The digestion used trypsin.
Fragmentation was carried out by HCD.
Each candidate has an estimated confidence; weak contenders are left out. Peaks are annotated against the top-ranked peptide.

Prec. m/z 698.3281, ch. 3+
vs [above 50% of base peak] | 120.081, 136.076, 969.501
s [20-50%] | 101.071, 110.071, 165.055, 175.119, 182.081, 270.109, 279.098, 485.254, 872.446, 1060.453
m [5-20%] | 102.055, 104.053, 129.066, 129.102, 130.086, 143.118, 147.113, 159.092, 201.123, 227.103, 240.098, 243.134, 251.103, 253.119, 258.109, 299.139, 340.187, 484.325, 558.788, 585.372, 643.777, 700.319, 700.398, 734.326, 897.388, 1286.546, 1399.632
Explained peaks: 101.071 imm(Q); 102.055 imm(E); 110.071 imm(H); 120.081 imm(F); 136.076 imm(Y); 182.081 y1; 227.103 PE internal; 240.098 EQ-H2O internal; 243.134 EL internal; 253.119 y2; 258.109 EQ internal; 299.139 a2; 340.187 PEL internal; 643.777 b10(2+); 700.319 b11(2+); 897.388 b7; 1060.453 b8; 1286.546 b10; 1399.632 b11
Peptide: YYGFTHQYPELLEQAAY
Match confidence: 90%
Monoisotopic mass: 2091.9578 Da; Share of listed intensity explained: 54%; Bonds covered: 6 of 16; Precursor neutral mass: 2091.962 Da